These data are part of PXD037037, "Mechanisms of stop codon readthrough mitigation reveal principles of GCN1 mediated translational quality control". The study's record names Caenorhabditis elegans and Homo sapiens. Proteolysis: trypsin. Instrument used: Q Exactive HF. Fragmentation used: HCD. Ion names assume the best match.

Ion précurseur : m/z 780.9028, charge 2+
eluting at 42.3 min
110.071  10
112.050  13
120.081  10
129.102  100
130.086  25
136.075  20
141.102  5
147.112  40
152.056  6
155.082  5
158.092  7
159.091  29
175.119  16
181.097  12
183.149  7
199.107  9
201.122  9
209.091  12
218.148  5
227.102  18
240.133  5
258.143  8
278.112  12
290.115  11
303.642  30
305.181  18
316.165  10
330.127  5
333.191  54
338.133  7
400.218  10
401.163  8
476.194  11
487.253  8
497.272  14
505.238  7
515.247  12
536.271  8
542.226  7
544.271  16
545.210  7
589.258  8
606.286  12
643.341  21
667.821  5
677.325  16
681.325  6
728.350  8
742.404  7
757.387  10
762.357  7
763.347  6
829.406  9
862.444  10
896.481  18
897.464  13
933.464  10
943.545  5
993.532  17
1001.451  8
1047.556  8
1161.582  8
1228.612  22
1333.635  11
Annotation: 147.11 y1 +K; 333.19 y2 +W; 505.24 y4 +GD; 606.29 y5 +T; 677.33 y6 +A; 862.44 y7 +K(cam); 1161.58 y10 +DIA; 1333.64 y12 +GD; 400.22 b4; 515.25 b5 +D; 1228.61 b12; 129.10 y1-H2O; 130.09 y1-NH3; 316.17 y2-NH3; 589.26 y5-NH3; 487.25 a5; 401.16 int. GDDI; 159.09 imm(W)
Rank 1: KVGDDIAK(cam)ATGDWK, 0.90
Modified residues: carbamidomethylation on K8
Theoretical neutral mass: 1559.7944 Da
Precursor mass error: -2.1 ppm
Intensity explained: 45%
Source protein: Large ribosomal subunit protein uL11 (RPL12, P30050)
Protein positions: 41-54
Species: Homo sapiens
Order not fixed by the main ion series: K1-V2, G3-D4, I6-A7, G11-D12